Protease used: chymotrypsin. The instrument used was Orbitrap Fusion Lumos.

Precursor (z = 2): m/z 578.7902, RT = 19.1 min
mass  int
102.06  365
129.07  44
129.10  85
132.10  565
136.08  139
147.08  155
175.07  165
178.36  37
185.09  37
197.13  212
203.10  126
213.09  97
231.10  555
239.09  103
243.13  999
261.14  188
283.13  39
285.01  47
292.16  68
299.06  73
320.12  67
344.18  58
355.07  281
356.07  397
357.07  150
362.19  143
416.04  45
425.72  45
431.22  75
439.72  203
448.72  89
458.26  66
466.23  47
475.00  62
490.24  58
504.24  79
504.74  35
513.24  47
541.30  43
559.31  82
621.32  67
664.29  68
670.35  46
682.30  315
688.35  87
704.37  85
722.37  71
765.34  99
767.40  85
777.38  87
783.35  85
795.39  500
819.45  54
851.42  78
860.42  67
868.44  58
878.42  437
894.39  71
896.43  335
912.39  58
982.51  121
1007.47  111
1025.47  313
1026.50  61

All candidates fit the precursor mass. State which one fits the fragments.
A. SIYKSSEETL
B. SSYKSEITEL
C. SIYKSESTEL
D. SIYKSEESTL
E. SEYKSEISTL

Result: B, SSYKSEITEL.

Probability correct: 99%
Fragment matches: 243.13 -> y2-18, 132.10 -> y1, 231.10 -> internal TE, 795.39 -> b7, 878.42 -> b8-18, 102.06 -> Imm-E, 896.43 -> b8, 682.30 -> b6, 1025.47 -> b9, 439.72 -> b8-18^2, 261.14 -> y2, 175.07 -> b2, 147.08 -> a2, 362.19 -> y3, 136.08 -> Imm-Y, 203.10 -> internal TE-28, 982.51 -> y8, 1007.47 -> b9-18, 213.09 -> internal TE-18, 448.72 -> b8^2, 777.38 -> b7-18, 767.40 -> a7, 504.24 -> b9-18^2, 431.22 -> internal SEIT, 292.16 -> internal YK, 664.29 -> b6-18, 320.12 -> b3-18, 458.26 -> internal KSEI, 344.18 -> y3-18, 868.44 -> a8, 819.45 -> y7, 466.23 -> b4, 513.24 -> b9^2